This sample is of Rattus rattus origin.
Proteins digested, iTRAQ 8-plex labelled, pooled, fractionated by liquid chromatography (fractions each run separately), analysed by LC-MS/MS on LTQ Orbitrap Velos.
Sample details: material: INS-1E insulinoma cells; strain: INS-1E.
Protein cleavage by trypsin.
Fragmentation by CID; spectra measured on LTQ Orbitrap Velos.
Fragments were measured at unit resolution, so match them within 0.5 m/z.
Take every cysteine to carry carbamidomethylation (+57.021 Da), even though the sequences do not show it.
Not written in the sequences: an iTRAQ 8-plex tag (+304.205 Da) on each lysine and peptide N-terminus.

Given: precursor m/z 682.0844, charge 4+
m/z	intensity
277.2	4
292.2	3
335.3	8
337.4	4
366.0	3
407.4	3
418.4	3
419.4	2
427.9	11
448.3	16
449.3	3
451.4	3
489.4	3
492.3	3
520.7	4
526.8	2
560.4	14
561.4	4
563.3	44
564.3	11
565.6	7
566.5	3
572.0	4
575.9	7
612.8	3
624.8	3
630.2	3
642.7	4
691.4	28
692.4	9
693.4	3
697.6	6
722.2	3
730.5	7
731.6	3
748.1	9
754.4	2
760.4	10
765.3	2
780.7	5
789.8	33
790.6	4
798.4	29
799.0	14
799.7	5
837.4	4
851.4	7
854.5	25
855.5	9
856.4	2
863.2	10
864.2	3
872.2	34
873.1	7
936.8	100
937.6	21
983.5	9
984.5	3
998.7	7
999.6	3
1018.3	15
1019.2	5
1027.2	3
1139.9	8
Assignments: 335.3 y2; 448.3 y3; 563.3 y4; 691.4 y5; 854.5 y6; 427.9 y6++; 983.5 y7; 492.3 y7++; 998.7 y17++; 1027.2 y18++; 418.4 b1; 489.4 b2; 560.4 b3; 730.5 b5; 697.6 b12++; 748.1 b13++; 798.4 b14++; 872.2 b15++; 936.8 b16++; 1018.3 b17++; 837.4 y6-NH3; 789.8 b14-H2O++; 863.2 b15-H2O++; 449.3 y3 isotope; 561.4 b3 isotope; 564.3 y4 isotope; 692.4 y5 isotope; 731.6 b5 isotope; 855.5 y6 isotope; 984.5 y7 isotope
Call: LAALGPEGAHGDTTFEYQDLCR (99%)
Molecular formula: C111[13C]7H181N32[15N]O39S; Mass error: -1.3 ppm; Intensity explained: 74%; Protein match: Receptor-type tyrosine-protein phosphatase-like N (Ptprn, Q63259); Observed mass: 2724.308 Da